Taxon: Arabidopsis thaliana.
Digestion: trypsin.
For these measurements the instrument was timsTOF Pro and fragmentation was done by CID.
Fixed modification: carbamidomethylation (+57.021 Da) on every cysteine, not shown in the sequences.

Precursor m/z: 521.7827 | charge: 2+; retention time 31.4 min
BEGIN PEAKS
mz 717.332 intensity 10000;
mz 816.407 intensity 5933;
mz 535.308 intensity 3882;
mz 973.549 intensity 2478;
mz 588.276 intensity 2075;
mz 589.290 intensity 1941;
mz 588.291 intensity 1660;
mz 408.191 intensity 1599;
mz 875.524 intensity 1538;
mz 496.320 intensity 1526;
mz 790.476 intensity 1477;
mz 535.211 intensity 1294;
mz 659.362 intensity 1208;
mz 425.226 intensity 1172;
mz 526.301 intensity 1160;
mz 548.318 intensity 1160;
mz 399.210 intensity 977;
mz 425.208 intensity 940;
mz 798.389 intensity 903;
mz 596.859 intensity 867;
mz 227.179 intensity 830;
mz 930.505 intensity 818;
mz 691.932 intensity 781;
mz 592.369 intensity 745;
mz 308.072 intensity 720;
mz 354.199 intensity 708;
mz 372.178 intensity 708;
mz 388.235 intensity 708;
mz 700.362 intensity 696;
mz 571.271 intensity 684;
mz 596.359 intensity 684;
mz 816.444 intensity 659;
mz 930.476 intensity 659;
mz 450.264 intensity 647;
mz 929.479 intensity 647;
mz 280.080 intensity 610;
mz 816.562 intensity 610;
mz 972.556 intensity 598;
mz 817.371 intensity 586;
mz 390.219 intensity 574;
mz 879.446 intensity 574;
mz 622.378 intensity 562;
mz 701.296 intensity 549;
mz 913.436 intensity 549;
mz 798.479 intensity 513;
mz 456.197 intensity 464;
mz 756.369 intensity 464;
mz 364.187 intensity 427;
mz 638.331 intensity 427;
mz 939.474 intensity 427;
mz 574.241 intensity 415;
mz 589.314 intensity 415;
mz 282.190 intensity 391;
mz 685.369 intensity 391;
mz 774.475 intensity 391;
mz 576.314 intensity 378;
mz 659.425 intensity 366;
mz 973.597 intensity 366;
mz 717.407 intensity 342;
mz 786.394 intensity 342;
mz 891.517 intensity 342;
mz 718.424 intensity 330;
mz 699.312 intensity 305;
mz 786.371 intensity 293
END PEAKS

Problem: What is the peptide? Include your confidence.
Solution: {"LLVYEFMK": "very likely, 90%"}

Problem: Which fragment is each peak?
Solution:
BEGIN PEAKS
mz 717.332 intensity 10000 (y5);
mz 816.407 intensity 5933 (y6);
mz 535.308 intensity 3882 (?);
mz 973.549 intensity 2478 (?);
mz 588.276 intensity 2075 (?);
mz 589.290 intensity 1941 (?);
mz 588.291 intensity 1660 (?);
mz 408.191 intensity 1599 (y3-NH3);
mz 875.524 intensity 1538 (?);
mz 496.320 intensity 1526 (?);
mz 790.476 intensity 1477 (?);
mz 535.211 intensity 1294 (?);
mz 659.362 intensity 1208 (?);
mz 425.226 intensity 1172 (y3);
mz 526.301 intensity 1160 (?);
mz 548.318 intensity 1160 (?);
mz 399.210 intensity 977 (?);
mz 425.208 intensity 940 (?);
mz 798.389 intensity 903 (y6-H2O);
mz 596.859 intensity 867 (?);
mz 227.179 intensity 830 (b2);
mz 930.505 intensity 818 (?);
mz 691.932 intensity 781 (?);
mz 592.369 intensity 745 (?);
mz 308.072 intensity 720 (?);
mz 354.199 intensity 708 (?);
mz 372.178 intensity 708 (?);
mz 388.235 intensity 708 (?);
mz 700.362 intensity 696 (?);
mz 571.271 intensity 684 (?);
mz 596.359 intensity 684 (?);
mz 816.444 intensity 659 (?);
mz 930.476 intensity 659 (y7 M+1);
mz 450.264 intensity 647 (?);
mz 929.479 intensity 647 (y7);
mz 280.080 intensity 610 (?);
mz 816.562 intensity 610 (?);
mz 972.556 intensity 598 (?);
mz 817.371 intensity 586 (?);
mz 390.219 intensity 574 (?);
mz 879.446 intensity 574 (?);
mz 622.378 intensity 562 (?);
mz 701.296 intensity 549 (?);
mz 913.436 intensity 549 (?);
mz 798.479 intensity 513 (?);
mz 456.197 intensity 464 (?);
mz 756.369 intensity 464 (?);
mz 364.187 intensity 427 (?);
mz 638.331 intensity 427 (?);
mz 939.474 intensity 427 (?);
mz 574.241 intensity 415 (?);
mz 589.314 intensity 415 (?);
mz 282.190 intensity 391 (?);
mz 685.369 intensity 391 (?);
mz 774.475 intensity 391 (?);
mz 576.314 intensity 378 (?);
mz 659.425 intensity 366 (?);
mz 973.597 intensity 366 (?);
mz 717.407 intensity 342 (?);
mz 786.394 intensity 342 (?);
mz 891.517 intensity 342 (?);
mz 718.424 intensity 330 (?);
mz 699.312 intensity 305 (y5-H2O);
mz 786.371 intensity 293 (?)
END PEAKS

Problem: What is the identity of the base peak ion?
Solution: The ion at m/z 717.332 is y5, corresponding to the last 5 residues (YEFMK), charge 1+.

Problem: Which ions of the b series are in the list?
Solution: b2.

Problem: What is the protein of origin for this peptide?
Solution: Protein BRASSINOSTEROID INSENSITIVE 1 (BRI1, O22476), residues 953 to 960; number of other genes with the same peptide: 1.